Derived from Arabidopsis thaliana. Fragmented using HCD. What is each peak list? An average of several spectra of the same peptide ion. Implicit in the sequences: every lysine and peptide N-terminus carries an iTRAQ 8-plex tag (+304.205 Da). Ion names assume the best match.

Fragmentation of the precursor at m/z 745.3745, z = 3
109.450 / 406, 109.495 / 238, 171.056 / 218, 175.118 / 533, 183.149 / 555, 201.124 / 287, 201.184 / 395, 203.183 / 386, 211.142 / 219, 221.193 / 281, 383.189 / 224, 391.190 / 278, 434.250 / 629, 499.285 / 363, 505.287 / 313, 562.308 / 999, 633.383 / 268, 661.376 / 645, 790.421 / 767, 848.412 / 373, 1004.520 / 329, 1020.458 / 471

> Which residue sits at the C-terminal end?
R (arginine).

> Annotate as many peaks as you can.
175.12 (y1 +R), 391.19 (y3 +SE), 848.41 (y7), 1020.46 (y9 +GD), 434.25 (b1 +E), 505.29 (b2 +A), 562.31 (b3 +G), 661.38 (b4 +V), 790.42 (b5 +E), 1004.52 (b7 +VD), 633.38 (a4), 183.15 (internal PL-CO), 211.14 (internal PL), 383.19 (internal DPLG)

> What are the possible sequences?
1. EAGVEVDPLGDLNTESER, probability 99%

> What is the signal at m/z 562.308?
That peak, m/z 562.308, is b3: the first 3 residues (EAG), charge 1+.

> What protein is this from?
Aspartate--tRNA ligase 2, cytoplasmic (IBI1, Q9M084), residues 414 to 431.

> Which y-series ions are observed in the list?
y1, y3, y7 and y9.

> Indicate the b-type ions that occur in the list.
b1, b2, b3, b4, b5 and b7.